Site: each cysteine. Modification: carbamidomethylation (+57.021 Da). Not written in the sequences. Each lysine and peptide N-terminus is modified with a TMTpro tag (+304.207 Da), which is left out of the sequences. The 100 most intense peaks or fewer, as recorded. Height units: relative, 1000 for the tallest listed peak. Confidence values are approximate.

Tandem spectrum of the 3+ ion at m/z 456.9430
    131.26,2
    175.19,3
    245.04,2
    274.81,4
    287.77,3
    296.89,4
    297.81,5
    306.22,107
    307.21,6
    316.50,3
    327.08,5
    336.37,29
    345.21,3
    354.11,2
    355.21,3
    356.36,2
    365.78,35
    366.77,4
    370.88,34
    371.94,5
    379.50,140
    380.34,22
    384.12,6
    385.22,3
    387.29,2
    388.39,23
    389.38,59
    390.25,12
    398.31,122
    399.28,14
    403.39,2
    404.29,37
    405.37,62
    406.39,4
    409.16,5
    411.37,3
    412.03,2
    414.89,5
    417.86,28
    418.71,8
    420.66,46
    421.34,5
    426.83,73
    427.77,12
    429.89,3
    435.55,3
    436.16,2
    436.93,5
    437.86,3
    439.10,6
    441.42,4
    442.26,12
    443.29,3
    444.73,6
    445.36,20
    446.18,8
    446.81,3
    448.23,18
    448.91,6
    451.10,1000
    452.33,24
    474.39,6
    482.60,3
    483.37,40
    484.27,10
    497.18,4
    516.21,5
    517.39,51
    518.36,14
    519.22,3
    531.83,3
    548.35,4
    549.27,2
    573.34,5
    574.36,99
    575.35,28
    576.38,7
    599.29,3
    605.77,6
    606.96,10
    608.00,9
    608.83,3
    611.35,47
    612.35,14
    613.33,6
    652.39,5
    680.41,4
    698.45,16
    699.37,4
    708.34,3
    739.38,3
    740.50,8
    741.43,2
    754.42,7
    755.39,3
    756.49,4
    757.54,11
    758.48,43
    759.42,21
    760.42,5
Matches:
- VLGPSCK, very high
Modified residues: only the fixed ones | Molecular formula: C48[13C]14H107N11[15N]4O16S | Monoisotopic mass: 1367.8092 Da | Bond coverage: 5 of 6 | Protein match: Gamma-adducin (ADD3, Q9UEY8) | Position in protein: 281-287 | Taxon: Homo sapiens | Measured neutral mass: 1367.807 Da | Residues the ladder does not order: C6-K7
Identified fragments: 451.10 precursor-H2O+++, 379.50 b5++, 398.31 y4++, 306.22 y2++, 574.36 b3, 426.83 y5++, 389.38 y4-H2O++, 517.39 b2, 611.35 y2, 758.48 b5, 483.37 y6++, 404.29 b1, 370.88 b5-H2O++, 336.37 b4++, 417.86 y5-H2O++, 575.35 b3 isotope, 759.42 b5 isotope, 612.35 y2 isotope, 518.36 b2 isotope

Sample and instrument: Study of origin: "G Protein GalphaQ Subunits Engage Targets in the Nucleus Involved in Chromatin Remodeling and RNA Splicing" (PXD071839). Source species: Homo sapiens. Sample details: strain: HEK293A; material: cells; extract: streptavidin pulldown of biotinylated proteins; multiplexed conditions: Galphaq(Q209L)-TurboID, Galphaq(wild type)-TurboID, TurboID-CaaX control. The peptides come from proteins digested with trypsin. MS instrument: Orbitrap Fusion | fragmentation: CID. The fragment scans are low resolution (about ±0.5 m/z).